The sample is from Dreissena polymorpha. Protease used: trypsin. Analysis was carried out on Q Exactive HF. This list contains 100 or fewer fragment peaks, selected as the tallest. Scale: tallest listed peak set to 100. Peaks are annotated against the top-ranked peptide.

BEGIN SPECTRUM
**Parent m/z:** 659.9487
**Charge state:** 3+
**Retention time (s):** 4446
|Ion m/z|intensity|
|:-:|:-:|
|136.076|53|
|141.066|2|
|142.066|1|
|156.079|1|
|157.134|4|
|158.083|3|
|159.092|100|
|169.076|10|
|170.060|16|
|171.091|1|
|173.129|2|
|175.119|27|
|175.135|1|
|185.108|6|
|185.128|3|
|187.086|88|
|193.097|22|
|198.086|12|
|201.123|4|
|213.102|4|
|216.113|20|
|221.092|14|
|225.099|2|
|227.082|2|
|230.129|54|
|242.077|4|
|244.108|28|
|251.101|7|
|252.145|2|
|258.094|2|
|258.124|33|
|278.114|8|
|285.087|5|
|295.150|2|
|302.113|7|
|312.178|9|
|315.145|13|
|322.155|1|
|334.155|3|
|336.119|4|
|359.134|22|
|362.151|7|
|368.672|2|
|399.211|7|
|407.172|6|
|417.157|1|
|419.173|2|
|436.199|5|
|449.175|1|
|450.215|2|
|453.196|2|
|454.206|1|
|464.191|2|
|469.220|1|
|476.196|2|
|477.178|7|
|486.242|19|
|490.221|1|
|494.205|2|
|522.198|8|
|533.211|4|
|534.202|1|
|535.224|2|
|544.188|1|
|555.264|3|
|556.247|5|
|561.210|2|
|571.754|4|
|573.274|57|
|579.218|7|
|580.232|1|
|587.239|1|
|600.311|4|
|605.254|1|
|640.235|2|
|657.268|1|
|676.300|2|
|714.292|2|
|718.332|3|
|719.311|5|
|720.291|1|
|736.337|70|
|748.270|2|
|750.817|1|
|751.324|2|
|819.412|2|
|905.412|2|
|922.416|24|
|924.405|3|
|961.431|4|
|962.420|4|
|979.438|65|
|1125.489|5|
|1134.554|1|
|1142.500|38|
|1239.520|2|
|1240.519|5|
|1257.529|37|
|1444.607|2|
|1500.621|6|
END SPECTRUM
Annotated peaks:
  159.09 immonium W
  736.34 y6
  979.44 y8
  573.27 y5
  230.13 a2
  136.08 immonium Y
  1142.50 y9
  1257.53 y10
  258.12 b2
  244.11 int. WG
  175.12 y1
  922.42 y7
  193.10 int. GY-CO
  359.13 int. GWD
  216.11 int. WG-CO
  486.24 y4
  221.09 int. GY
  315.15 b3
  312.18 y2
  278.11 int. GYG
  522.20 int. YGWD
  302.11 int. WD
  251.10 int. YS
  399.21 y3
  407.17 int. WGY
  1500.62 y12
  556.25 y5-NH3
  719.31 y6-NH3
  962.42 y8-NH3
  336.12 int. DYG
  961.43 y8-H2O
  571.75 y9++
  555.26 y5-H2O
  718.33 y6-H2O
  494.21 int. GWYS
  464.19 int. WGYG
  453.20 y7-NH3++
  751.32 y12++ 13C
  295.15 y2-NH3
  225.10 int. SH
  535.22 b5
  1239.52 y10-H2O
  368.67 y6++
  490.22 y8++
  750.82 y12++
Best candidate: AWGYGWDYGWYSSSHR
Confidence: very high, 99%
PTMs: none
Calculated monoisotopic mass: 1976.8230 Da
Cleavages seen: 14 of 15
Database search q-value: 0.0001
From protein: Alpha-2-macroglobulin (DPMN_107739, A0A9D4K7I7)
Taxon: Dreissena polymorpha
Neutral mass: 1976.824 Da
Order not shown by the fragments: A1-W2